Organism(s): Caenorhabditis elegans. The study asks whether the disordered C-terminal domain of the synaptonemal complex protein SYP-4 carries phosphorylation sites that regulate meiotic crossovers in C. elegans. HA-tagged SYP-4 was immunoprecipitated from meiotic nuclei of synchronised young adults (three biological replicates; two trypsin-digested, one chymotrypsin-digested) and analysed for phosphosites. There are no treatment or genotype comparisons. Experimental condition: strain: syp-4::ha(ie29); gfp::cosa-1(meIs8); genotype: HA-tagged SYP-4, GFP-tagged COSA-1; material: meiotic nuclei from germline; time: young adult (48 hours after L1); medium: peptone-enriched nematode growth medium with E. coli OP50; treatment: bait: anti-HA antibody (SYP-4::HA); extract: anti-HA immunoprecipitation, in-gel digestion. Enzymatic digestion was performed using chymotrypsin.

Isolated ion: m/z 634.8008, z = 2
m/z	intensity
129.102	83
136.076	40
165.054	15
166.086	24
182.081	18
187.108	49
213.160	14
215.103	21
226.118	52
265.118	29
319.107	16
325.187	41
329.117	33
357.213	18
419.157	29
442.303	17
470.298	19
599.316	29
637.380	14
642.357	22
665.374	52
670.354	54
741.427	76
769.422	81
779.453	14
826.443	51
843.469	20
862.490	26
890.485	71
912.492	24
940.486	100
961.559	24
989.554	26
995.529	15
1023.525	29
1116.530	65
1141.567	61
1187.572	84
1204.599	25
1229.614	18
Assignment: DVLRDAVGNM(ox)Y
Match confidence: very strong, 99%
Other possibilities: none in contention
Modified residues: oxidation on M10
Elemental formula: C53H85N15O19S
Explained intensity: 45%
From protein: Multifunctional fusion protein (alh-6, G5EC31)
Neutral mass: 1267.587 Da
Termini: one end was not made by the enzyme
Matched peaks:
Y immonium: 136.076
y1: 182.081
a2: 187.108
b2: 215.103
y2-CH4SO: 265.118
internal GNM(ox): 319.107
y2: 329.117
b5: 599.316
a6: 642.357
b6: 670.354
a7: 741.427
b7: 769.422
b8: 826.443
a9: 912.492
b9: 940.486
b10-CH4SO: 1023.525